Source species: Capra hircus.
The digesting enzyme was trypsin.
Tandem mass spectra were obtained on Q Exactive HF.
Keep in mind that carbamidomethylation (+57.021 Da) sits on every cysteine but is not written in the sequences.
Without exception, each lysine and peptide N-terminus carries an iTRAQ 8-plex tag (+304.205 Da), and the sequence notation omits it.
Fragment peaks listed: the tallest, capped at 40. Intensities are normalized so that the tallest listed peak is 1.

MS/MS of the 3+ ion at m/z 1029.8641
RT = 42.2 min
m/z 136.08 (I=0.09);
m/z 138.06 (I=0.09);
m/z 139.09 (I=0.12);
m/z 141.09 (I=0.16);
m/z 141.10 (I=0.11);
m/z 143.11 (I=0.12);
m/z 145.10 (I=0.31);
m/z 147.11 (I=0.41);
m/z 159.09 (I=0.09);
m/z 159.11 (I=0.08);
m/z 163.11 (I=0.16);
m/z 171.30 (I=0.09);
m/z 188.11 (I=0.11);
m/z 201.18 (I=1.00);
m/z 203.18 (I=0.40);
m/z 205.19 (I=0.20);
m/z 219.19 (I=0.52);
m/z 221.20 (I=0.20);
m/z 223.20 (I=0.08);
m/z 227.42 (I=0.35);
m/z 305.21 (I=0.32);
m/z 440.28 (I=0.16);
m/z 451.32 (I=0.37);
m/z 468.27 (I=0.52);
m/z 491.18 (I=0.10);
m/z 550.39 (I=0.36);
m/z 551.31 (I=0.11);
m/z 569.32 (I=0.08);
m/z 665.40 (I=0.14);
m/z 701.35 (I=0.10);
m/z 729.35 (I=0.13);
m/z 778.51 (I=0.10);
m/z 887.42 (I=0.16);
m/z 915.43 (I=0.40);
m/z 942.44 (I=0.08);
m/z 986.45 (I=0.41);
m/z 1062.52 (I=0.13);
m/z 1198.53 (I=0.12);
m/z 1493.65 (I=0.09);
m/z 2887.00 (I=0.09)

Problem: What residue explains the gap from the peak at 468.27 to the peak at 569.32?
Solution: The spacing of 101.05 matches threonine (T), whose residue mass is 101.05.

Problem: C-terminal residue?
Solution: Lysine, i.e. K.

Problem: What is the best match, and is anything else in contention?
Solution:
  YTCGEAPDYDKSQWLDVK: 99%

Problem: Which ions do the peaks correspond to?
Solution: immonium Y (136.08) | immonium W (159.09) | intact tag (305.21) | a1 (440.28) | y1 (451.32) | b1 (468.27) | y2 (550.39) | b2-H2O (551.31) | b2 (569.32) | y3 (665.40) | a3 (701.35) | b3 (729.35) | y4 (778.51) | a5 (887.42) | b5 (915.43) | b6 (986.45) | b13++ (1062.52) | b8 (1198.53)

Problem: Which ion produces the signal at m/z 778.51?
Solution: The ion at m/z 778.51 is y4, corresponding to the last 4 residues (LDVK), charge 1+.

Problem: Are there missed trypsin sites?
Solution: Total missed: 1 (after K11).

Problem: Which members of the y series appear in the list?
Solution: y1, y2, y3 and y4.

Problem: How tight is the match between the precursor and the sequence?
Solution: Referenced to the computed m/z of 1029.8668, the error is -2.7 ppm.